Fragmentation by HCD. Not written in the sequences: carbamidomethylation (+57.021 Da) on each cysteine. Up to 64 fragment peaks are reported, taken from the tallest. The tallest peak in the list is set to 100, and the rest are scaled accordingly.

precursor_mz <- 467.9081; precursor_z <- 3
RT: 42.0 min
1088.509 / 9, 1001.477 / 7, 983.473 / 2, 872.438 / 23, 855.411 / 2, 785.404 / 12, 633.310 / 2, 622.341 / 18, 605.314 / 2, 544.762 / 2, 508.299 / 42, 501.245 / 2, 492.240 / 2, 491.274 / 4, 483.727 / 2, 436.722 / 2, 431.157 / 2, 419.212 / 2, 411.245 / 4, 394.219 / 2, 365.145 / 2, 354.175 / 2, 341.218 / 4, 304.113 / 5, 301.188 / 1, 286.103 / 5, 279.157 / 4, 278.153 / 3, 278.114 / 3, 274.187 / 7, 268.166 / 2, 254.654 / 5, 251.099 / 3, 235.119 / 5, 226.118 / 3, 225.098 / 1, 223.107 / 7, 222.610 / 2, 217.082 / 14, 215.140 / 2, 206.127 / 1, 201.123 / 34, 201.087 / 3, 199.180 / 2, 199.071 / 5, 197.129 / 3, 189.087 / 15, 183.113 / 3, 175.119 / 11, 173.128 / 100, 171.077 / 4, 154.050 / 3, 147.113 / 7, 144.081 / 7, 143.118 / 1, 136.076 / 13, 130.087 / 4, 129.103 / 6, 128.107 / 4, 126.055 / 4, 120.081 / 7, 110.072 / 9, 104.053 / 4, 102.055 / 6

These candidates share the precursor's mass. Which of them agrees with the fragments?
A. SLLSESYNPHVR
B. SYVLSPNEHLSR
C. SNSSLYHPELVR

Choose A, SLLSESYNPHVR.

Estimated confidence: 0.99
Annotated peaks:
102.06 imm(E)
110.07 imm(H)
136.08 imm(Y)
173.13 a(2)
175.12 y(1)
183.11 b(2)-H2O
189.09 int. SE-CO
199.07 int. SE-H2O
201.12 b(2)
206.13 y(3) 2+
217.08 int. SE
235.12 int. PH
254.65 y(4) 2+
274.19 y(2)
278.11 int. YN
286.10 int. SES-H2O
304.11 int. SES
365.15 int. SYN
394.22 y(3)-NH3
411.25 y(3)
436.72 y(7) 2+
491.27 y(4)-NH3
492.24 y(8)-H2O 2+
501.25 y(8) 2+
508.30 y(4)
544.76 y(9) 2+
605.31 y(5)-NH3
622.34 y(5)
785.40 y(6)
855.41 y(7)-NH3
872.44 y(7)
983.47 y(8)-H2O
1001.48 y(8)
1088.51 y(9)